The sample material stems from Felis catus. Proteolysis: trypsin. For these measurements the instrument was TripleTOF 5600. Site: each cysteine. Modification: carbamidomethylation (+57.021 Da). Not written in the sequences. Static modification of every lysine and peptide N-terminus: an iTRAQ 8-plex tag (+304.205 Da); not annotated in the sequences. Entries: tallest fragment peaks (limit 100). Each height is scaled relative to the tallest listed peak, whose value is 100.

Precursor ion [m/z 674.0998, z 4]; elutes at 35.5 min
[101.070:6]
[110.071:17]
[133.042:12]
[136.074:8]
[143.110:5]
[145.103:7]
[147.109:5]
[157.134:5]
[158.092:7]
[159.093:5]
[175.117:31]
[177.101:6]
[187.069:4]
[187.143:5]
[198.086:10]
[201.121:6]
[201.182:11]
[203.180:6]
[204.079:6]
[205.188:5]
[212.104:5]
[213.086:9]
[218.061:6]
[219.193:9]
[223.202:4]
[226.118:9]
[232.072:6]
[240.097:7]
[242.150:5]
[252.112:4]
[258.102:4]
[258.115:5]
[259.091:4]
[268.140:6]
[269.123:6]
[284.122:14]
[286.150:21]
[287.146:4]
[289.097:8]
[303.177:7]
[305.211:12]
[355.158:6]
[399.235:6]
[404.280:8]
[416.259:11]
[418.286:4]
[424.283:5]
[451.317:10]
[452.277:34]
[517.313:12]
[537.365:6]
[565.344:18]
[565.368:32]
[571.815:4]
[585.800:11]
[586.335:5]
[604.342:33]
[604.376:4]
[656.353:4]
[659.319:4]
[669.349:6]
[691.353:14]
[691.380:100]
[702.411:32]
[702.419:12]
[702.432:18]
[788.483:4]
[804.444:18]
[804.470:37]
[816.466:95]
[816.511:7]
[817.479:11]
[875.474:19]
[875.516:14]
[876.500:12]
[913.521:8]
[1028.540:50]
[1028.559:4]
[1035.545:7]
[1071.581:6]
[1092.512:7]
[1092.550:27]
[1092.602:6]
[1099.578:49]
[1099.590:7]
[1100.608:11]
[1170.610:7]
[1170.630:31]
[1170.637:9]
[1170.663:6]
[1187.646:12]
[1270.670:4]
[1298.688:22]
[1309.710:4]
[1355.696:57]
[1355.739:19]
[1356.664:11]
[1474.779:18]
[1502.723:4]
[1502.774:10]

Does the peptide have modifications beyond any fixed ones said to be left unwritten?
Negative.

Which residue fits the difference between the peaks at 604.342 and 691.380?
The two peaks differ by 87.038; this matches serine (S), residue mass 87.032.

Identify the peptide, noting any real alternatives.
FLHNPDAAQGFVGCALSSTIQR
ID confidence: 99%
Lower-ranked matches: n/a

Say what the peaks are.
175.117 = y1 +R, 303.177 = y2 +Q, 416.259 = y3 +I, 517.313 = y4 +T, 604.342 = y5 +S, 691.380 = y6 +S, 804.470 = y7 +L, 1035.545 = y9 +CA, 1092.550 = y10 +G, 452.277 = b1 +F, 565.368 = b2 +L, 702.419 = b3 +H, 816.466 = b4 +N, 913.521 = b5 +P, 1028.540 = b6 +D, 1099.578 = b7 +A, 1170.630 = b8 +A, 1298.688 = b9 +Q, 1355.696 = b10 +G, 1502.774 = b11 +F, 158.092 = y1-NH3, 286.150 = y2-NH3, 399.235 = y3-NH3, 586.335 = y5-H2O, 669.349 = b10-H2O++, 424.283 = a1, 537.365 = a2, 1474.779 = a11, 212.104 = internal NP, 213.086 = internal PD, 218.061 = internal GC, 242.150 = internal IQ, 289.097 = internal GCA, 101.070 = Imm-Q, 110.071 = Imm-H, 133.042 = Imm-C(cam), 305.211 = intact tag

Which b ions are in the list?
b1, b2, b3, b4, b5, b6, b7, b8, b9, b10 and b11.

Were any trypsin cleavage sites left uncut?
None were missed.